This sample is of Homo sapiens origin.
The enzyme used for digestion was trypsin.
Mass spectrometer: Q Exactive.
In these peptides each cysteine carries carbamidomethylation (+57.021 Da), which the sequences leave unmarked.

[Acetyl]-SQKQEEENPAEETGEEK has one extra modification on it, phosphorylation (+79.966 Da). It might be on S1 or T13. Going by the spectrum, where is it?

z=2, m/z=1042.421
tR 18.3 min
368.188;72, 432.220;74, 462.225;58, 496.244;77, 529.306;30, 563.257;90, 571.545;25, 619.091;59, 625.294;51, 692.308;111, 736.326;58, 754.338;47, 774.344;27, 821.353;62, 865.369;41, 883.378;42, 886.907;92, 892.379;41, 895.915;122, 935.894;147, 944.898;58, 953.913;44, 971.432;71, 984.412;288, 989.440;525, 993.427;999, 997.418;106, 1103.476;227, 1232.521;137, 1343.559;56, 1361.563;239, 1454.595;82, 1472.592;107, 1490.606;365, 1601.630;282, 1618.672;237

S1 is the site: [Acetyl]-S[Phospho]QKQEEENPAEETGEEK. What is seen for y9+ at 989.440, y12+ at 1361.563 and y13+ at 1490.606 fits S1 and does not fit T13.

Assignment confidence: 0.99
Assigned peaks: b3-H3PO4+ 368.188, y4+ 462.225, b4-H3PO4+ 496.244, y5+ 563.257, b5-H3PO4+ 625.294, y6+ 692.308, b6-H3PO4+ 754.338, y7+ 821.353, y15-NH3++ 865.369, b7-H3PO4+ 883.378, y8+ 892.379, y9-H2O+ 971.432, y9+ 989.440, parent-H3PO4++ 993.427, b8-H3PO4+ 997.418, y10+ 1103.476, y11+ 1232.521, y12-H2O+ 1343.559, y12+ 1361.563, y13-H2O+ 1472.592, y13+ 1490.606, y14-NH3+ 1601.630, y14+ 1618.672